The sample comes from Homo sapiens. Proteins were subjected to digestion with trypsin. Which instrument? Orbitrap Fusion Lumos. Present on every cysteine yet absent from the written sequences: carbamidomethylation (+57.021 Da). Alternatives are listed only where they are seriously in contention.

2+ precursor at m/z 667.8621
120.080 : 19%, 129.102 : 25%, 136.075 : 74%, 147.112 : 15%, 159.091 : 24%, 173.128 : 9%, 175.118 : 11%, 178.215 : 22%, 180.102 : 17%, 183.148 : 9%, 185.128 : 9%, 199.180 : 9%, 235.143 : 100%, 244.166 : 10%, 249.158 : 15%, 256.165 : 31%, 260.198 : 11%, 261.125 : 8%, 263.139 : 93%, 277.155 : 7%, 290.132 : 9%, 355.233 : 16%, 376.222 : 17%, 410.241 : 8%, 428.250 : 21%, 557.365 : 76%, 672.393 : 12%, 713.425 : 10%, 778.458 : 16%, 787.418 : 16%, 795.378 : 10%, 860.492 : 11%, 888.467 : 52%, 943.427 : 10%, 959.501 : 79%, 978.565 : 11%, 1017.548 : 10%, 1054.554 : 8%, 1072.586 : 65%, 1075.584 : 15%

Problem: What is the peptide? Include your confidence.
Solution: VYLATDDPSLLK
Assignment confidence: 99%

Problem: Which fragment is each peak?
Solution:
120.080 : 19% n/a, 129.102 : 25% y(1)-H2O, 136.075 : 74% Imm-Y, 147.112 : 15% y(1), 159.091 : 24% n/a, 173.128 : 9% n/a, 175.118 : 11% n/a, 178.215 : 22% n/a, 180.102 : 17% n/a, 183.148 : 9% n/a, 185.128 : 9% internal LA, 199.180 : 9% n/a, 235.143 : 100% a(2), 244.166 : 10% n/a, 249.158 : 15% internal YL-CO, 256.165 : 31% n/a, 260.198 : 11% y(2), 261.125 : 8% n/a, 263.139 : 93% b(2), 277.155 : 7% internal YL, 290.132 : 9% n/a, 355.233 : 16% n/a, 376.222 : 17% b(3), 410.241 : 8% n/a, 428.250 : 21% n/a, 557.365 : 76% y(5), 672.393 : 12% y(6), 713.425 : 10% n/a, 778.458 : 16% n/a, 787.418 : 16% y(7), 795.378 : 10% n/a, 860.492 : 11% n/a, 888.467 : 52% y(8), 943.427 : 10% n/a, 959.501 : 79% y(9), 978.565 : 11% n/a, 1017.548 : 10% n/a, 1054.554 : 8% n/a, 1072.586 : 65% y(10), 1075.584 : 15% n/a